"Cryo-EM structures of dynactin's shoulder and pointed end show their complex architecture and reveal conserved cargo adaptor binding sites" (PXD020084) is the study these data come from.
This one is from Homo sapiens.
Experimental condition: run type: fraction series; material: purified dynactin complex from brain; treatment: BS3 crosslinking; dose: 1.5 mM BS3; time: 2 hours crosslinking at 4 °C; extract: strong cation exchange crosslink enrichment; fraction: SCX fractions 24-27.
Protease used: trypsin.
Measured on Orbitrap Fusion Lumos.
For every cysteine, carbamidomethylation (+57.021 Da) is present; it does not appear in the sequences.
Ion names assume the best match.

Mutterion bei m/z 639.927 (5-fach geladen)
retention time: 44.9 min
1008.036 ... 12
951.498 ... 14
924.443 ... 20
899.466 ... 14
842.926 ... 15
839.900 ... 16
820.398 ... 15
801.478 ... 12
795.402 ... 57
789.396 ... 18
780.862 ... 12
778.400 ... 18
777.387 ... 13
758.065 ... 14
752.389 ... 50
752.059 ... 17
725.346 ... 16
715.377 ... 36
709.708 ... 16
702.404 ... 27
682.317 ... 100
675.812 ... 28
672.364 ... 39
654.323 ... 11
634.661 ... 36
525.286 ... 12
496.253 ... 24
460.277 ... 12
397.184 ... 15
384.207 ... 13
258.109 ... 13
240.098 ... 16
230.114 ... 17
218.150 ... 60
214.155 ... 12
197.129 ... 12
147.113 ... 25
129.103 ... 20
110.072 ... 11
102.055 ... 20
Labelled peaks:
  147.113 y1
  218.150 y2
  460.277 y4
  702.404 y6
  801.478 y7
  951.498 y17^2
  634.661 y17^3
  1008.036 y18^2
  672.364 y18^3
  715.377 y19^3
  758.065 y20^3
  397.184 b4
  496.253 b5
  682.317 b7
  795.402 b8
  924.443 b9
  129.103 y1-H2O
  525.286 y9-NH3^2
  777.387 b8-H2O
  654.323 a7
  230.114 int. EQ-CO
  240.098 int. EQ-H2O
  258.109 int. EQ
  102.055 imm. E
  110.072 imm. H
Shortlist:
* ATSHVGEIEQELALARDGHDQHVLELEAK (prob. 0.90)
Modified residues: none
Molecular formula: C136H219N41O48
Explained intensity: 70%
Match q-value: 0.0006
Organism: Homo sapiens
Order not fixed by the main ion series: A1-H4, G6-E7, A13-H22, L24-E25, L26-E27